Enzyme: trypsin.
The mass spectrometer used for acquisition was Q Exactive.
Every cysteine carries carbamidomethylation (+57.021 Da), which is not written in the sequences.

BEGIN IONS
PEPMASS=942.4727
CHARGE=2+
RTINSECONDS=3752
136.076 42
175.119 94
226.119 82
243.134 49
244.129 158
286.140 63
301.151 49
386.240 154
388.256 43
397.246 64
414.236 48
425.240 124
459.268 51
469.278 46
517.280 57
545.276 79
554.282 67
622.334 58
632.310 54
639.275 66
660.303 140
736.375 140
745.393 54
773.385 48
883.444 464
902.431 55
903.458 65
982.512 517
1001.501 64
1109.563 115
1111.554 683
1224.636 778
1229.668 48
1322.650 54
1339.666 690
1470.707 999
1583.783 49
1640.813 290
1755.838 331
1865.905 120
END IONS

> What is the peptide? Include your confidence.
KDGIMDLEVFNYNAVR, firm

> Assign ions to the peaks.
imm Y (136.076) | y1 (175.119) | b2-H2O (226.119) | internal LE (243.134) | b2 (244.129) | internal DGI (286.140) | b3 (301.151) | a4 (386.240) | b4 (414.236) | y4 (459.268) | a5 (517.280) | b5 (545.276) | y5 (622.334) | a6 (632.310) | b6 (660.303) | y6 (736.375) | a7 (745.393) | b7 (773.385) | y7 (883.444) | b8 (902.431) | y8 (982.512) | b9 (1001.501) | y9 (1111.554) | y10 (1224.636) | y11-NH3 (1322.650) | y11 (1339.666) | y12 (1470.707) | y13 (1583.783) | y14 (1640.813) | y15 (1755.838)

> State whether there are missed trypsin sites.
The chain stayed uncut after K1, which makes 1.